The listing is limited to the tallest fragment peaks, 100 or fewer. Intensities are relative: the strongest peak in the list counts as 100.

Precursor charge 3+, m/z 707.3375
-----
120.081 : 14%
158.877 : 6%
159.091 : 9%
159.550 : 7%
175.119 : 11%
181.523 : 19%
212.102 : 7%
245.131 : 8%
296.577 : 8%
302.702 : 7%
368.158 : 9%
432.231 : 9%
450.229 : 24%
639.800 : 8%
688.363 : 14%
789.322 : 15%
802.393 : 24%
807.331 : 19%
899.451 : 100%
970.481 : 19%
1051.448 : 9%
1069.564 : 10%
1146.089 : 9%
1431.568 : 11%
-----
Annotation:
| m/z | ion |
|---|---|
| 120.081 | imm(F) |
| 159.091 | imm(W) |
| 175.119 | y1 |
| 212.102 | internal-PN |
| 432.231 | y3 |
| 450.229 | y8++ |
| 688.363 | y6 |
| 789.322 | b7-H2O |
| 802.393 | y7 |
| 807.331 | b7 |
| 899.451 | y8 |
| 970.481 | y9 |
| 1051.448 | b9 |
| 1069.564 | y10 |
Interpretation: DSWM[+15.9949]SLAPFVAPNNAAAWR (confidence 90%)
Modified residues: oxidation on M4
Elemental formula: C96H138N26O27S
Monoisotopic mass: 2118.9945 Da
Precursor error: -1.8 ppm
Backbone bonds with an ion: 8 of 18
Source protein: Uncharacterized protein (TGME49_268830, S8F0X4)
Location: 19-37
Protein's organism: Toxoplasma gondii
Precursor neutral mass: 2118.991 Da
Order not shown by the fragments: D1-A7, P8-F9, N14-A16, A17-W18

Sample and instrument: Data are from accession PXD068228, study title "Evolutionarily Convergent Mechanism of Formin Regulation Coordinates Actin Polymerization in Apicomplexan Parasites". The sample was prepared from Toxoplasma gondii ME49. Conditions of this sample: strain: ME49; extract: in-gel tryptic digest. The sample was digested using trypsin. Instrument: Orbitrap Eclipse.